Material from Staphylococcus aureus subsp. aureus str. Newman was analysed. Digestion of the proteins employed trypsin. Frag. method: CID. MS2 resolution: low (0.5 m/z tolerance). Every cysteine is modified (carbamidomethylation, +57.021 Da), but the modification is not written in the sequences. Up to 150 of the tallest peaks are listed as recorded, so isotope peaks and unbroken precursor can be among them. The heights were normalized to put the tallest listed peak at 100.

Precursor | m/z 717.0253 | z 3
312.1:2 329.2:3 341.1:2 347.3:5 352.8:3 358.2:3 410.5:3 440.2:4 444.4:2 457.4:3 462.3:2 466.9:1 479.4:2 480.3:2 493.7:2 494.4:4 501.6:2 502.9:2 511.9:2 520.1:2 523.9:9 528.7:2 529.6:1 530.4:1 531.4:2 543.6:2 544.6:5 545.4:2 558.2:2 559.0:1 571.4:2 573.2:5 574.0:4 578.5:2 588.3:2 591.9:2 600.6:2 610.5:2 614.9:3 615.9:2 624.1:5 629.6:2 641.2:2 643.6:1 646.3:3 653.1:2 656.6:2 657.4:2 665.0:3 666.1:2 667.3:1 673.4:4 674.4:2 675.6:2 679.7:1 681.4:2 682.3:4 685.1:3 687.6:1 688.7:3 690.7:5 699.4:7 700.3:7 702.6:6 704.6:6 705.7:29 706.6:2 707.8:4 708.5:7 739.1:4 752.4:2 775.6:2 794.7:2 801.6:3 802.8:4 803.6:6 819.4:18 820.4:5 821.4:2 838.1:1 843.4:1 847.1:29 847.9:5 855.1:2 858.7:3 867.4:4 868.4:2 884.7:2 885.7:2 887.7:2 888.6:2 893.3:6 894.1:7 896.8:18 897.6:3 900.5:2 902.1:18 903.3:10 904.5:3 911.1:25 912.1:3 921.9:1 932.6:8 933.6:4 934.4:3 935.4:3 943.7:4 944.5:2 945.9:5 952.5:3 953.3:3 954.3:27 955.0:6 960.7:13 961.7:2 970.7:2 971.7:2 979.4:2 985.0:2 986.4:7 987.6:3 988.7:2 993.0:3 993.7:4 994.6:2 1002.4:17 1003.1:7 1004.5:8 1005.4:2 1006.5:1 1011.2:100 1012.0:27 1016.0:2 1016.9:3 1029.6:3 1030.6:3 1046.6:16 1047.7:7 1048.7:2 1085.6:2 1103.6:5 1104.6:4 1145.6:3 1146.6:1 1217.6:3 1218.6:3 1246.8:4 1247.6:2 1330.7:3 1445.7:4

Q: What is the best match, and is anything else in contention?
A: KNDVSETETVNIDNKDTVK - confident, 99%

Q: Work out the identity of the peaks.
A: y3 (347.3) | b3 (358.2) | b4 (457.4) | y4 (462.3) | y9^2 (523.9) | b6 (673.4) | b6 isotope (674.4) | y7 (819.4) | y7 isotope (820.4) | y15^2 (847.1) | y16^2 (896.8) | b16^2 (902.1) | y8 (932.6) | y8 isotope (933.6) | y17^2 (954.3) | b18^2 or y18-H2O^2 (1002.4) | b9 (1004.5) | b9 isotope (1005.4) | y18^2 (1011.2) | y9 (1046.6) | y9 isotope (1047.7) | b10 (1103.6) | b10 isotope (1104.6) | y10 (1145.6) | y10 isotope (1146.6) | b11 (1217.6) | y11 (1246.8) | y11 isotope (1247.6) | b12 (1330.7) | b13 (1445.7)

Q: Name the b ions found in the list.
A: b3, b4, b6, b9, b10, b11, b12, b13 and b16.

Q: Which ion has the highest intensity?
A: What appears at m/z 1011.2 is y18^2, namely the last 18 residues (NDVSETETVNIDNKDTVK), charge 2+.